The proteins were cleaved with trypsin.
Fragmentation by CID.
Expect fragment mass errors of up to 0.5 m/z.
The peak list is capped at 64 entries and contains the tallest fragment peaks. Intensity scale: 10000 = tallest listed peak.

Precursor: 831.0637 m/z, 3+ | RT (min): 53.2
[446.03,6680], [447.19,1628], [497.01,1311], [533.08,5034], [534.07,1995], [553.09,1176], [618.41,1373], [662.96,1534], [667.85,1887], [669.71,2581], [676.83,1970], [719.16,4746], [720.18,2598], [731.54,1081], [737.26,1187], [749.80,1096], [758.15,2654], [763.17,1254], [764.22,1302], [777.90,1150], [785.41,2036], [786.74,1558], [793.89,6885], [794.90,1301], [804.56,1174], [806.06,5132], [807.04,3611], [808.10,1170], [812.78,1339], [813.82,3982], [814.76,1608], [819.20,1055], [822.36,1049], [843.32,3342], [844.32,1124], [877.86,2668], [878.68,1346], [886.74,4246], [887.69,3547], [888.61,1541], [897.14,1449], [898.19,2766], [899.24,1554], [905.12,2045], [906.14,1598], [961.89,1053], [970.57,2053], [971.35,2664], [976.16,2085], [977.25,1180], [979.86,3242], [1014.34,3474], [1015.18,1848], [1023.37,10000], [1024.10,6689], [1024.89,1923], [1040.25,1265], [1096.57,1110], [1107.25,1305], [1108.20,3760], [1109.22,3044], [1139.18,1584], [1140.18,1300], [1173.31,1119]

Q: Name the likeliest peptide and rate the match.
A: IGELSSEGGHQGSIYAVSWSPDSK
How sure: 0.99

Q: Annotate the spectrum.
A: 446.03 = y4, 447.19 = y4 isotope, 533.08 = y5, 534.07 = y5 isotope, 676.83 = b14++, 719.16 = y6, 720.18 = y6 isotope, 758.15 = b15++, 793.89 = b16++, 806.06 = y7, 843.32 = b17++, 886.74 = b18++, 905.12 = y8, 976.16 = y9, 977.25 = y9 isotope, 979.86 = b19++, 1014.34 = b20-H2O++, 1023.37 = b20++, 1096.57 = y21++, 1139.18 = y10, 1140.18 = y10 isotope

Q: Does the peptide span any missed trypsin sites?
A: The peptide contains none.

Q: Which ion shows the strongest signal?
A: m/z 1023.37 is due to b20++, that is, the first 20 residues (IGELSSEGGHQGSIYAVSWS), charge 2+.